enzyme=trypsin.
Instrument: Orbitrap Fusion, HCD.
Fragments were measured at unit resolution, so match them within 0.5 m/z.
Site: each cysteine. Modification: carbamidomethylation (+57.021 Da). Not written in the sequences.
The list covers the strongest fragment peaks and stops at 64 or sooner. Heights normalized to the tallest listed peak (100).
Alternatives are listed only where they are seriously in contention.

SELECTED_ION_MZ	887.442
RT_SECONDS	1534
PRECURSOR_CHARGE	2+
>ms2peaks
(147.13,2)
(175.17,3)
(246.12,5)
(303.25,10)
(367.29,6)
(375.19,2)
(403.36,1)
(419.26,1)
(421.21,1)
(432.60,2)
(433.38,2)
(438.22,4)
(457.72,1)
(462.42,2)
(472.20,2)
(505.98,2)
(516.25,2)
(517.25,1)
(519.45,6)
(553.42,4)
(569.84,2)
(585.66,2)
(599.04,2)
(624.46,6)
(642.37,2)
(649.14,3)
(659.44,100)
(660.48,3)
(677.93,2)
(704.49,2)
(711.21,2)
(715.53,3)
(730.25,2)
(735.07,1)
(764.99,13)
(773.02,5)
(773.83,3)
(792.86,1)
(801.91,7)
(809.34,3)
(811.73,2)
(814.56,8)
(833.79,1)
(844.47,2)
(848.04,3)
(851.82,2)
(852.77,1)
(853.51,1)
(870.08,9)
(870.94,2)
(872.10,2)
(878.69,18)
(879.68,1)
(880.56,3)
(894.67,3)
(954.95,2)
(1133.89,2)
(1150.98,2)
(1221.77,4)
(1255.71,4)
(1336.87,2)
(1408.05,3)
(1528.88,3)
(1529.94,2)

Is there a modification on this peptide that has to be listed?
Nope.

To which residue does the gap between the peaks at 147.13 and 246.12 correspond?
The gap comes to 98.99. The residue that fits is valine (V), residue mass 99.07.

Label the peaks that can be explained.
147.13 [y1 +K], 246.12 [y2 +V], 519.45 [y5 +SGE], 894.67 [y8 +FVE], 1221.77 [y11 +AQK], 773.02 [y14 2+ +HAD], 367.29 [b4], 438.22 [b5 +A], 553.42 [b6 +D], 624.46 [b7 +A], 880.56 [b9 +QK], 1255.71 [b12 +FVE], 1528.88 [b15 +SGE], 764.99 [b15 2+], 814.56 [b16 2+ +V], 878.69 [prec-H2O 2+], 1529.94 [b15 13C]

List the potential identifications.
ATGHADAQKFVESGEVK
Confidence: 99%

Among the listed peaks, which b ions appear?
b4, b5, b6, b7, b9, b12, b15 and b16.

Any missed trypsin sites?
Total missed: 1 (after K9).

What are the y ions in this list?
y1, y2, y5, y8, y11 and y14.